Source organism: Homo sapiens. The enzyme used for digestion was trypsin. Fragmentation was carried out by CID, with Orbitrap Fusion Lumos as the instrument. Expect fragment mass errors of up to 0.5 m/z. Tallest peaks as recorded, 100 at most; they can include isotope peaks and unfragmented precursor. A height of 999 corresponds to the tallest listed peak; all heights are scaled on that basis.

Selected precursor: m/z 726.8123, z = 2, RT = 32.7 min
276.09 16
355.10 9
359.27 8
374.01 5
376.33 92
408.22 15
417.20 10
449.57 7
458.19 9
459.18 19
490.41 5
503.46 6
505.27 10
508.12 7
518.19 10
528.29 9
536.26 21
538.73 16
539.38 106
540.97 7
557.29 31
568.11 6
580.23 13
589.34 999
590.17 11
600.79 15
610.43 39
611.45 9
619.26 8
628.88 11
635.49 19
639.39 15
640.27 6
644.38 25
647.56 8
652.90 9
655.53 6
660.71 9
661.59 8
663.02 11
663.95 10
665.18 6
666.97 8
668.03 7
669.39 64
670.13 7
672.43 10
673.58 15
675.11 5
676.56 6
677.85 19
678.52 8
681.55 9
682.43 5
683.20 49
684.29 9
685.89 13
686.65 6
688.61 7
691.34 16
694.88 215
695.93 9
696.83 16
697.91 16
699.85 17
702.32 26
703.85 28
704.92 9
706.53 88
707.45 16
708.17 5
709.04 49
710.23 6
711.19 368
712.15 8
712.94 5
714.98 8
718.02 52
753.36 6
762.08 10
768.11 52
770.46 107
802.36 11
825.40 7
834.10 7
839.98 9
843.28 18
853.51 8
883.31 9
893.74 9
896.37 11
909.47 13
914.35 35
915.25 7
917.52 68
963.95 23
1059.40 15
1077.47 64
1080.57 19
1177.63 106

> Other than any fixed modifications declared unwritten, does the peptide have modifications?
Yes, carbamidomethylation on C2, oxidation on M5, carbamidomethylation on C6 and a TMT 6/10/11-plex tag on K9.

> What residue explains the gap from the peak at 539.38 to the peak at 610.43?
The separation is 71.05, consistent with alanine (A) at residue mass 71.04.

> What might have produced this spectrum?
DC[+57.0215]PYM[+15.9949]C[+57.0215]AYK[+229.1629]
Chance of being right: 0.99

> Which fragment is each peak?
- y1, 376.33
- b4, 536.26
- y2, 539.38
- y7 2+, 589.34
- y3, 610.43
- y3 M+1, 611.45
- y8 2+, 669.39
- b5, 683.20
- b5 M+1, 684.29
- prec-H2O 2+, 718.02
- y4, 770.46
- b7, 914.35
- b7 M+1, 915.25
- y5, 917.52
- b8, 1077.47
- y7, 1177.63

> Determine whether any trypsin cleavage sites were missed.
No missed cleavages.

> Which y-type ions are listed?
y1, y2, y3, y4, y5, y7 and y8.